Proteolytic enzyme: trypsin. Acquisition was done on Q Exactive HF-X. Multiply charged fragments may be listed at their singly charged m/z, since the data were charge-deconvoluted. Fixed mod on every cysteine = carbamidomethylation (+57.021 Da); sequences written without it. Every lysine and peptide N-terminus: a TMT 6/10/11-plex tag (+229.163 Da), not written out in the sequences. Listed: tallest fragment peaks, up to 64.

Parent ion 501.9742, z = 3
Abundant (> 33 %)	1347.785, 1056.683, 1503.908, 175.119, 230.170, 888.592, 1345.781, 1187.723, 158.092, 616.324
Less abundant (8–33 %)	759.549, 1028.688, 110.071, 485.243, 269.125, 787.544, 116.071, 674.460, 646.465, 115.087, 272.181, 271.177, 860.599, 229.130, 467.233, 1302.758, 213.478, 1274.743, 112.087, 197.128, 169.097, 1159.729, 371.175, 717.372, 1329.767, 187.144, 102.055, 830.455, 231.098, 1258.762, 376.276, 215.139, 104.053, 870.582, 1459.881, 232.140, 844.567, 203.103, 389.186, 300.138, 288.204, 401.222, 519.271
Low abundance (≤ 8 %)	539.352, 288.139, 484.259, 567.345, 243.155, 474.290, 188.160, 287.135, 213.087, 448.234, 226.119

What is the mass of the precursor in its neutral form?
1502.901 Da, the result of (m/z minus 1.00728) times 3.

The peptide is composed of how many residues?
It contains 10 residues.

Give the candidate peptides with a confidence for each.
1) SKITPAMAAR 99%

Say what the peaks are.
175.119 y1; 448.234 y4; 519.271 y5; 616.324 y6; 717.372 y7; 830.455 y8; 674.460 b2; 787.544 b3; 888.592 b4; 1056.683 b6; 1187.723 b7; 1258.762 b8; 158.092 y1-NH3; 229.130 y2-NH3; 870.582 b4-H2O; 646.465 a2; 759.549 a3; 860.599 a4; 1028.688 a6; 1159.729 a7; 1503.908 p; 300.138 int PAM; 371.175 int PAMA; 104.053 immonium M; 112.087 immonium R-NH3; 230.170 tag ion

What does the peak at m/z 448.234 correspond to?
The peak at m/z 448.234 is y4: the last 4 residues (MAAR), charge 1+.